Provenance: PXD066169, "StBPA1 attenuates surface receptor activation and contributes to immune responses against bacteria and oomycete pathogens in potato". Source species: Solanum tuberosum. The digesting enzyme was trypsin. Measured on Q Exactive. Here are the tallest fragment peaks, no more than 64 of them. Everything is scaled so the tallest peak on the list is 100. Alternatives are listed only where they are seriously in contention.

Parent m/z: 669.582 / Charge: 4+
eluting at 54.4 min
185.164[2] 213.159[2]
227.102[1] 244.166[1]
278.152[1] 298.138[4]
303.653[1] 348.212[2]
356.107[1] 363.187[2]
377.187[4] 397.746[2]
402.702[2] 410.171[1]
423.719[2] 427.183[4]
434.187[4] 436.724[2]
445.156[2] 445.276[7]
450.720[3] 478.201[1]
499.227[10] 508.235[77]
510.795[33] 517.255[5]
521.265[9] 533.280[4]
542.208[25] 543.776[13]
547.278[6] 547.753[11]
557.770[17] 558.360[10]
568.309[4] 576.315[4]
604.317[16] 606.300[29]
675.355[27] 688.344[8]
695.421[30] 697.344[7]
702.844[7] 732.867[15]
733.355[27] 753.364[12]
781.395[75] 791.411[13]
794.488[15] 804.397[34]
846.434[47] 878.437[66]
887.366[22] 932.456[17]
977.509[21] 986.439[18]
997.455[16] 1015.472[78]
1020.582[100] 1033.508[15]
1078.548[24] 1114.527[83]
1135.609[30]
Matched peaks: 445.28 is y4; 558.36 is y5; 695.42 is y6; 348.21 is y6²⁺; 794.49 is y7; 397.75 is y7²⁺; 1020.58 is y9; 510.80 is y9²⁺; 1135.61 is y10; 568.31 is y10²⁺; 697.34 is y12²⁺; 732.87 is y13²⁺; 781.40 is y14²⁺; 521.27 is y14³⁺; 606.30 is b5; 303.65 is b5²⁺; 753.36 is b6; 377.19 is b6²⁺; 450.72 is b7²⁺; 1015.47 is b8; 508.24 is b8²⁺; 1114.53 is b9; 557.77 is b9²⁺; 688.34 is y12-H2O²⁺; 997.46 is b8-H2O; 499.23 is b8-H2O²⁺; 227.10 is internal PE; 298.14 is internal PAE; 410.17 is internal FFD; 427.18 is internal PAEE; 445.16 is internal AEED; 478.20 is internal PQDH; 542.21 is internal PAEED; 576.32 is internal PEVHL
Suggested sequence: KPQDHFFDVPAEEDPEVHLGQLK (confident)